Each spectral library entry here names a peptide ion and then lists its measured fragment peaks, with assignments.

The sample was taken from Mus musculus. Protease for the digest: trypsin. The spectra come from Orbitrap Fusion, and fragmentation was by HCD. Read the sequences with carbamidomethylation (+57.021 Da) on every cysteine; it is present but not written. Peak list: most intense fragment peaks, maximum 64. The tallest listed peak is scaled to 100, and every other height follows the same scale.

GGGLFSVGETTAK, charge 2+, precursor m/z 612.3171
115.050 3 b2+
120.081 25 immonium F
127.049 3
129.102 4 y1-H2O+
143.118 11
147.113 7 y1+
172.071 18 b3+
173.469 4
183.113 4
199.180 5
200.139 4 y2-H2O+
207.112 4 int(FS-CO)
217.097 3 int(FS-H2O)
218.150 9 y2+
233.165 5 int(LF-CO)
235.107 6 int(FS)
240.134 5
257.160 62 a4+
261.159 3 int(LF)
270.108 3 int(GET-H2O)
273.158 3
274.118 9
285.155 18 b4+
288.119 3 int(GET)
319.140 7
319.197 16 y3+
323.134 3
330.182 3
340.162 6
353.146 3
354.176 3
355.070 3
357.067 3
359.207 9
371.156 4
372.188 3
387.202 8
402.235 3 y4-H2O+
404.229 19 a5+
408.224 3
420.245 22 y4+
432.219 3 b5+
442.192 4
453.247 3
474.233 3
491.260 3
501.244 3 b6-H2O+
539.247 3
549.286 6 y5+
557.260 3
588.296 5 y6-H2O+
606.309 63 y6+
610.285 4
628.298 4
704.326 3
705.377 37 y7+
717.354 3
774.400 6 y8-H2O+
775.383 4 y8-NH3+
792.409 100 y8+
921.467 10 y9-H2O+
939.478 88 y9+
1016.517 3
1087.549 3
P(correct): 0.99